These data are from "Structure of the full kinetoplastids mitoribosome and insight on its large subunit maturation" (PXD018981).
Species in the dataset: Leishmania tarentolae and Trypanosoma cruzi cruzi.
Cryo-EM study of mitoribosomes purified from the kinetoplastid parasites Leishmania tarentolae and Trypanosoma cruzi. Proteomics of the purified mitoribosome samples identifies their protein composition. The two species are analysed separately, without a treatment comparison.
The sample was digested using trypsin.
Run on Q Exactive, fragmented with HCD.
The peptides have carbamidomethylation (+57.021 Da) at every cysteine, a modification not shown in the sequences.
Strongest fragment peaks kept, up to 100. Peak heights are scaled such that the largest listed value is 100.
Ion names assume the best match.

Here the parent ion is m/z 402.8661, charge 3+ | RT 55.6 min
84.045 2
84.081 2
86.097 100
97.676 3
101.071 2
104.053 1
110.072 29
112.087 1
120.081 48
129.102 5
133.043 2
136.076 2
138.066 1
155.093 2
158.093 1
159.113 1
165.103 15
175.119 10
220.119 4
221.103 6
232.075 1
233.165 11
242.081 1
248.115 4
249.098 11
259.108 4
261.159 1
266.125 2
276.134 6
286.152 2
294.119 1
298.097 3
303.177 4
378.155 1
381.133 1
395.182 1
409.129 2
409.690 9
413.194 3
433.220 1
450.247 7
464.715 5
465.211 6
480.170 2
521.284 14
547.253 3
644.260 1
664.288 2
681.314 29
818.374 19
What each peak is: {"86.097": "immonium L/I", "120.081": "immonium F", "681.314": "y5", "110.072": "immonium H", "818.374": "y6", "521.284": "y4", "233.165": "a2", "175.119": "y1", "409.690": "y6 2+", "450.247": "y3", "276.134": "int. FQ", "465.211": "y7-NH3 2+", "303.177": "y2", "413.194": "int. FQH", "298.097": "int. HC", "547.253": "y8 2+", "101.071": "immonium Q", "84.045": "immonium Q-NH3", "286.152": "y2-NH3", "664.288": "y5-NH3", "266.125": "int. QH", "133.043": "immonium C(cam)", "112.087": "immonium R-NH3", "158.093": "y1-NH3", "232.075": "int. CA", "261.159": "b2", "433.220": "y3-NH3"}
Interpretation: IFQHCAFQR
Estimated confidence: firm
PTMs: only the fixed ones; Monoisotopic mass: 1205.5764 Da; Matched intensity: 80%; Bonds covered: 8 of 8; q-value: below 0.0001; Protein: Uncharacterized protein (LtaPh_3007200, A0A640KLP6); Residues: 124-132; Protein's organism: Leishmania tarentolae; Precursor neutral mass: 1205.576 Da